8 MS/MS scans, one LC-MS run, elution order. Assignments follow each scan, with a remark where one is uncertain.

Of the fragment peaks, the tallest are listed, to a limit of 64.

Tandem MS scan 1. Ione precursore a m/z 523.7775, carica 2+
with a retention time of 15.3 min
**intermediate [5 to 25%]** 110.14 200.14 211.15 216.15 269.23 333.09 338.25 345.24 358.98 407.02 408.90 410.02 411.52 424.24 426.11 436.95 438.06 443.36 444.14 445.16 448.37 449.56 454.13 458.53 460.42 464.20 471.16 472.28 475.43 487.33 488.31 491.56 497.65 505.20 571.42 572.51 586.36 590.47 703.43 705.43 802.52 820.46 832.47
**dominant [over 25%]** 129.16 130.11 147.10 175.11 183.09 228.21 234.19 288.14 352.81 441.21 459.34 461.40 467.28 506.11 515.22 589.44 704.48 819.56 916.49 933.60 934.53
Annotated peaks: y1 +K = 147.10 | y2 +S = 234.19 | y4 +KV = 461.40 | y5 +Q = 589.44 | y6 +N[Deamidated] = 704.48 | y6 2+ = 352.81 | y7 +D = 819.56 | y8 +N = 933.60 | y8 2+ = 467.28 | b2 +IN = 228.21 | b5 +DN[Deamidated]Q = 586.36 | y1-H2O = 129.16 | y4-H2O = 443.36 | y5-H2O = 571.42 | y8-NH3 = 916.49 | b2-NH3 = 211.15 | b4-NH3 = 441.21 | a2 = 200.14 | y5 M+1 = 590.47 | y6 M+1 = 705.43 | y7 M+1 = 820.46 | y8 M+1 = 934.53
Candidates, best first: {"INDN[Deamidated]QKVSK": "near certain"}
Modifications: deamidation on N4
Error: +0.1 ppm
Protein: Troponin T, cardiac muscle (Tnnt2, P50752)
Order taken from the database: K6-V7

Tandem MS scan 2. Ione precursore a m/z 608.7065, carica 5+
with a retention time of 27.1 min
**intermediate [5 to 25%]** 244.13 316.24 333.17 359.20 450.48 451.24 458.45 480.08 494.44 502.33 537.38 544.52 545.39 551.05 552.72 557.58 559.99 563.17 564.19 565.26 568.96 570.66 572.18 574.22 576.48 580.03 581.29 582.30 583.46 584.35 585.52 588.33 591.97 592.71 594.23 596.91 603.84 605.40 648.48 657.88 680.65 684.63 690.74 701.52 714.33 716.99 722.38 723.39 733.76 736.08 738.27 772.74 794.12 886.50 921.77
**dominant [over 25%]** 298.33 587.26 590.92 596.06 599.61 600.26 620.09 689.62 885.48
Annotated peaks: y3 +SPR = 359.20 | y4 +V = 458.45 | y6 +KH = 723.39 | y15 2+ = 885.48 | y15 3+ = 590.92 | y16 2+ +A = 921.77 | b5 = 563.17 | b12 2+ = 599.61
Candidates, best first: {"GDKDFPPAAAQVAHQKPHASM[Oxidation]DKHVSPR via the M+1 peak": "very likely", "GDKDFPPAAAQVAHQKP[Oxidation]HASMDKHVSPR via the M+1 peak": "long shot"}
Modifications: oxidation on M21
Protein: Death-associated protein 1 (Dap, Q91XC8)
Order taken from the database: G1-F5, P6-V12, H14-D22, K23-H24, S26-R28

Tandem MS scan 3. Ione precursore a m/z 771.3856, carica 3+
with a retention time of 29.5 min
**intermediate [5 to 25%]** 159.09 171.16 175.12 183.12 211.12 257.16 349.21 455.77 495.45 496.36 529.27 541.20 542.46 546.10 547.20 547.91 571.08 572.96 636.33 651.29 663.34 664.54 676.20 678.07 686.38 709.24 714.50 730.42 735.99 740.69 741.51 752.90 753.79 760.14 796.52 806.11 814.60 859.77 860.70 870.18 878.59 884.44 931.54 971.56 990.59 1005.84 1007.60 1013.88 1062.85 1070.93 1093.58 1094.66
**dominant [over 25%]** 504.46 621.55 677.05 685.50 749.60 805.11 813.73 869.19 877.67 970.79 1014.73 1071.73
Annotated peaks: y8 = 1007.60 | y8 2+ = 504.46 | y9 2+ +H = 572.96 | y10 2+ +P = 621.55 | y11 2+ +Q = 685.50 | y12 2+ +Q = 749.60 | y14 2+ +QQ = 877.67 | y15 2+ +W = 970.79 | b2 +GL = 171.16 | y4-H2O = 542.46 | b7-H2O or y6-NH3 = 796.52 | y6 or y13 2+ = 813.73
Candidates, best first: {"GLNSWQQQQPHPPPRQQER via the M+1 peak": "near certain"}
Modifications: none
Protein: Tensin-1 (Tns1, E9Q0S6)
Order taken from the database: G1-L2, N3-S4, P12-R19

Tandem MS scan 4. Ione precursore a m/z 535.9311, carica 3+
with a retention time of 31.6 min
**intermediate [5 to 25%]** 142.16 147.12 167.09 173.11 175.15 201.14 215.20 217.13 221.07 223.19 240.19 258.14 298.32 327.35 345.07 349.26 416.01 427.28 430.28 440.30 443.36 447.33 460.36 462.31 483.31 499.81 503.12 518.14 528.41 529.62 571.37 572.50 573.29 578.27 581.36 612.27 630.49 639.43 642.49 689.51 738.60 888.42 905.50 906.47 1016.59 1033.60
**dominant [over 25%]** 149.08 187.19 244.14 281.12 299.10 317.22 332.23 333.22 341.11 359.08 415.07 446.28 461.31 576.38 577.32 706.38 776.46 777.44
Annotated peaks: y1 +K = 147.12 | y2 +W = 333.22 | y2 2+ = 167.09 | y3 +K = 461.31 | y4 +N[Deamidated] = 576.38 | y5 +L = 689.51 | y6 +S = 776.46 | y7 +E = 905.50 | y8 +Q = 1033.60 | y9 2+ +Q = 581.36 | b2 +IT = 215.20 | a2 = 187.19 | b5 or b10 2+ = 573.29
Candidates, best first: {"ITDDQQESLN[Deamidated]KWK": "very likely"}
Modifications: deamidation on N10
Error: +2.0 ppm
Protein: Lupus La protein homolog (Ssb, P32067)
Order taken from the database: I1-T2

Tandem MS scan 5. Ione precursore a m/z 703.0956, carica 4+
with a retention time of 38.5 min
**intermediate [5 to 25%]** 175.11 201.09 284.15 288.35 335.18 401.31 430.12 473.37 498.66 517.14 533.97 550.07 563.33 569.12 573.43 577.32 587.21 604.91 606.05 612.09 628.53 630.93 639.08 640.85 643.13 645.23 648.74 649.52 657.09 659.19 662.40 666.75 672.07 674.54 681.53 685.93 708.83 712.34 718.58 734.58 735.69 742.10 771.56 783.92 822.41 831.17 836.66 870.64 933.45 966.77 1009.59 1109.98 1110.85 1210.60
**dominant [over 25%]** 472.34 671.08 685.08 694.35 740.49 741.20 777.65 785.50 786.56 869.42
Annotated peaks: y1 +R = 175.11 | y2 +L = 288.35 | y3 +L = 401.31 | y7 = 785.50 | y9 +SH = 1009.59 | y20 2+ = 1109.98 | y20 3+ = 740.49 | b2 +EA = 201.09 | b3-H2O = 284.15 | b15 2+ or y22 3+ = 836.66 | y7 M+1 = 786.56
Candidates, best first: {"EATC[Carbamidomethyl]QPSGTRPEDIEKSHPASELLR via the M+1 peak": "very likely"}
Modifications: carbamidomethylation on C4
Protein: Microtubule-associated protein tau (Mapt, P10637)
Order taken from the database: E1-A2, T3-Q5, P6-K16, S17-H18, P19-E22

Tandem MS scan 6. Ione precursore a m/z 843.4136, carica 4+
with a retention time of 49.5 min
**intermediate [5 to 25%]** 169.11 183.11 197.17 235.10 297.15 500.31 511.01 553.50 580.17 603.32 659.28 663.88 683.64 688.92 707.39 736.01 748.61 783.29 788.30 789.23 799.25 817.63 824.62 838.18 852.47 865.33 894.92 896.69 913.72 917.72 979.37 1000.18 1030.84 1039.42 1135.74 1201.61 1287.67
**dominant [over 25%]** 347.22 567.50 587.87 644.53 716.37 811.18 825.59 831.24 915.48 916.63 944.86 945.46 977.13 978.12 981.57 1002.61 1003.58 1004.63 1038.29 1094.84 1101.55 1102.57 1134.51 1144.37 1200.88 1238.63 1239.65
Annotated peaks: y3 +TAR = 347.22 | y9 = 915.48 | y10 +S = 1002.61 | y11 +V = 1101.55 | y12 +H = 1238.63 | y19 2+ = 977.13 | b6 = 659.28 | b7 +G = 716.37 | b11 2+ = 567.50 | b13-H2O = 1287.67 | a2 = 183.11 | y9 M+1 = 916.63 | y10 M+1 = 1003.58 | y11 M+1 = 1102.57 | y12 M+1 = 1239.65
Candidates, best first: {"LPVPHN[Deamidated]GSSNEATLPAQM[Oxidation]SALHVSPPTSADTAR": "likely"}

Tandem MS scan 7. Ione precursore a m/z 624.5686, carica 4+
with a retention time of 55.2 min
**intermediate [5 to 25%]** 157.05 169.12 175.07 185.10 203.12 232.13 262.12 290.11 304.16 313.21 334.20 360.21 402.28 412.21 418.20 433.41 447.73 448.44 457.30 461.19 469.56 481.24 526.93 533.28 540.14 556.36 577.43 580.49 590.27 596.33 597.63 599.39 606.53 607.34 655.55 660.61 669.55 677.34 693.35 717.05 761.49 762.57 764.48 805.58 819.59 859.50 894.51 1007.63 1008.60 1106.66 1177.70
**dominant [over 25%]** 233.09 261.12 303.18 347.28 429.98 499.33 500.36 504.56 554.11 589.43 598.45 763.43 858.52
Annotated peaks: y2 +HF = 303.18 | y4 +PV = 499.33 | y5 +V = 598.45 | y6 +Y = 761.49 | y7 +P = 858.52 | y7 2+ = 429.98 | b2 +TT = 203.12 | b8 = 894.51 | b8 2+ = 447.73 | b9 +I = 1007.63 | b9 2+ = 504.56 | b10 +V = 1106.66 | b10 2+ = 554.11 | b11 +A = 1177.70 | b11 2+ = 589.43 | b12 2+ +C[Carbamidomethyl] = 669.55 | b15 2+ +EGN = 819.59 | b3-H2O = 313.21 | b7-H2O = 763.43 | y3 or b4 = 402.28 | y4 M+1 = 500.36 | y5 M+1 = 599.39 | b7-H2O M+1 = 764.48 | y7 M+1 = 859.50 | b9 M+1 = 1008.60
Candidates, best first: {"TTQANKHIIVAC[Carbamidomethyl]EGNPYVPVHF": "near certain"}
Modifications: carbamidomethylation on C12
Error: +1.0 ppm
Protein: Ribonuclease pancreatic (RNASE1, P61823)
Order taken from the database: Q3-I8, E13-N15, P19-V20, H21-F22

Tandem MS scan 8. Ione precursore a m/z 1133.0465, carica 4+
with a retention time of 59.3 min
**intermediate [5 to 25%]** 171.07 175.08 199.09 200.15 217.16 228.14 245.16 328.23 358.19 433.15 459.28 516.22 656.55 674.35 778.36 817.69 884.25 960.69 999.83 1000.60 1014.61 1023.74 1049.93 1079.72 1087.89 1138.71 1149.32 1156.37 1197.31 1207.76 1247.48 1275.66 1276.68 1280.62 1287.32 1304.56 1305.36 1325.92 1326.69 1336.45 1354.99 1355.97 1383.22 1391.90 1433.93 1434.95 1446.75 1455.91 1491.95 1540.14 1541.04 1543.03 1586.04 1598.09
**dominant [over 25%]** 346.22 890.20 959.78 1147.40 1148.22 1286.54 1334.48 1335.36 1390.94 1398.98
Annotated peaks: y1 +R = 175.08 | y16 2+ = 959.78 | y17 2+ +Q = 1023.74 | y23 2+ = 1334.48 | y23 3+ = 890.20 | y24 2+ +L = 1390.94 | y27 2+ +GIQ = 1540.14 | b2 +TP = 199.09 | b3 +F = 346.22 | b4 +I = 459.28 | b6 +TN = 674.35 | b11 = 1207.76 | b26 2+ = 1398.98 | b29 2+ +VGQ = 1541.04 | y10-NH3 = 1304.56 | b3-H2O = 328.23 | a2 = 171.07 | y10-NH3 M+1 = 1305.36
Candidates, best first: {"TPFITNPGYDTEN[Deamidated]GIQLPGTTHQQPSVGQQMIFEEHGFRR": "long shot", "TPFITNPGYDTENGIQLPGTTHQQ[Deamidated]PSVGQQMIFEEHGFRR": "long shot", "TPFITNPGYDTENGIQLPGTTHQ[Deamidated]QPSVGQQMIFEEHGFRR": "long shot"}

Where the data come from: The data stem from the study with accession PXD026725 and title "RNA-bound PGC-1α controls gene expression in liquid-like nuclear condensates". The sample comes from Mus musculus. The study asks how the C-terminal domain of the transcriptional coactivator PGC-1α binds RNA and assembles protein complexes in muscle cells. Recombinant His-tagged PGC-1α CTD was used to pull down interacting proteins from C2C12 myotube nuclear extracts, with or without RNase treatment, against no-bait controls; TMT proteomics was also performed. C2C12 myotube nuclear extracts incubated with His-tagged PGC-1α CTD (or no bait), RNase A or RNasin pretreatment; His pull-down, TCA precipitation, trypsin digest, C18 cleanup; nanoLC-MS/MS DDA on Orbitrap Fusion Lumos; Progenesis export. Proteins were cut into peptides with trypsin. Fragment m/z values are accurate only to about 0.5.